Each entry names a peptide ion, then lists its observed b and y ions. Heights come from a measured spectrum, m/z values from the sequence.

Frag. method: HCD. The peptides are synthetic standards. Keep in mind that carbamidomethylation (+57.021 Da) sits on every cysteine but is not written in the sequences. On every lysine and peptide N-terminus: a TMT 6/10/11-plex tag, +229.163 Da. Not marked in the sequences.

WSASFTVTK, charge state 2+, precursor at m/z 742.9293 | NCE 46
376.276 ... 84 y1
416.250 ... 100 b1
477.323 ... 72 y2
503.282 ... 99 b2
574.319 ... 63 b3
576.392 ... 25 y3
661.351 ... 85 b4
677.440 ... 20 y4
808.419 ... 33 b5
824.508 ... 11 y5
909.467 ... 24 b6
911.540 ... 7 y6

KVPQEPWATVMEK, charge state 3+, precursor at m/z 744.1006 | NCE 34
294.218 ... 9 b1^2+
343.752 ... 23 b2^2+
376.276 ... 41 y1
456.308 ... 32 b4^2+
505.318 ... 32 y2
520.829 ... 100 b5^2+
569.355 ... 55 b6^2+
587.428 ... 23 b1
595.826 ... 9 y8^2+
636.359 ... 68 y3
662.395 ... 50 b7^2+
686.497 ... 32 b2
697.913 ... 50 b8^2+
735.427 ... 41 y4
748.437 ... 32 b9^2+
797.971 ... 9 b10^2+
836.475 ... 41 y5
907.512 ... 32 y6
911.608 ... 5 b4
1040.651 ... 27 b5
1093.591 ... 5 y7
1190.644 ... 23 y8

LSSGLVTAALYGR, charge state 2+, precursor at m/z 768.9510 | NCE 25
175.119 ... 23 y1
232.140 ... 10 y2
343.254 ... 92 b1
395.204 ... 9 y3
430.286 ... 32 b2
508.288 ... 9 y4
517.318 ... 20 b3
574.340 ... 10 b4
579.325 ... 9 y5
650.362 ... 10 y6
687.424 ... 26 b5
751.410 ... 31 y7
786.492 ... 35 b6
850.478 ... 21 y8
887.540 ... 13 b7
958.577 ... 15 b8
963.562 ... 6 y9
1020.584 ... 25 y10
1029.614 ... 28 b9
1107.616 ... 33 y11
1142.698 ... 29 b10
1194.648 ... 100 y12
1305.762 ... 10 b11
1362.783 ... 12 b12

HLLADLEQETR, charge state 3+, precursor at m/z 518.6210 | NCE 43
175.119 ... 13 y1
184.118 ... 5 b1^2+
240.660 ... 7 b2^2+
276.167 ... 26 y2
297.202 ... 7 b3^2+
332.721 ... 3 b4^2+
367.229 ... 100 b1
390.234 ... 12 b5^2+
405.209 ... 7 y3
480.313 ... 65 b2
533.268 ... 19 y4
593.397 ... 11 b3
662.310 ... 15 y5
664.434 ... 4 b4
775.394 ... 11 y6
779.461 ... 16 b5
890.421 ... 7 y7
961.458 ... 6 y8

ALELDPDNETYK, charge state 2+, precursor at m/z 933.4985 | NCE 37
301.207 ... 41 b1
376.276 ... 29 y1
414.291 ... 24 b2
539.339 ... 19 y2
543.334 ... 52 b3
640.387 ... 19 y3
656.418 ... 15 b4
769.429 ... 6 y4
771.445 ... 100 b5
883.472 ... 24 y5
983.525 ... 11 b7
998.499 ... 3 y6
1095.552 ... 69 y7
1097.568 ... 3 b8
1210.579 ... 7 y8
1226.610 ... 3 b9
1323.663 ... 5 y9
1327.658 ... 2 b10
1452.706 ... 3 y10
1490.721 ... 1 b11
1565.790 ... 3 y11